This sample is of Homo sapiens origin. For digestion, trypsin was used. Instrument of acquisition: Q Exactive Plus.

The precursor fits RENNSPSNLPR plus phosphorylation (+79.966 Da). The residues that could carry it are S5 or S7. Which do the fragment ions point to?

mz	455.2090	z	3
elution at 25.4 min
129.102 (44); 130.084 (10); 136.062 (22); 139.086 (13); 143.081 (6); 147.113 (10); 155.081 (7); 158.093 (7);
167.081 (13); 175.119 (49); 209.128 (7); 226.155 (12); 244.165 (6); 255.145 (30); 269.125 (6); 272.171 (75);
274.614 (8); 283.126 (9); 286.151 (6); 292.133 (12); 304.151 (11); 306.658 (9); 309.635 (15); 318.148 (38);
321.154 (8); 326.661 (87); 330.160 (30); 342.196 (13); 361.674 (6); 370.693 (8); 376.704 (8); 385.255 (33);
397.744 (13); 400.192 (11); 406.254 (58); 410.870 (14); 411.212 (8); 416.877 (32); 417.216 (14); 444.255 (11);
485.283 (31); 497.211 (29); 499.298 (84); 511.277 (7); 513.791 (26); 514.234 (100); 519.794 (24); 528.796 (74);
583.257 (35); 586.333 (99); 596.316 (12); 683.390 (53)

RENNS[+79.9663]PSNLPR, with S5 as the site. It is S5, and not S7, that fits y6 2+ at 342.196, y5 at 586.333 and y6 at 683.390.

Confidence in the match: 0.99
Peak identities:
ion	m/z
b4	514.234
y5	586.333
y4	499.298
y2	272.171
y6	683.390
y1	175.119
b5-H3PO4	583.257
y3	385.255
y2-NH3	255.145
b4-NH3	497.211
y6 2+	342.196
b5-H3PO4 2+	292.133
b3	400.192
y7-H3PO4 2+	376.704
y1-NH3	158.093
b2-NH3	269.125
b2	286.151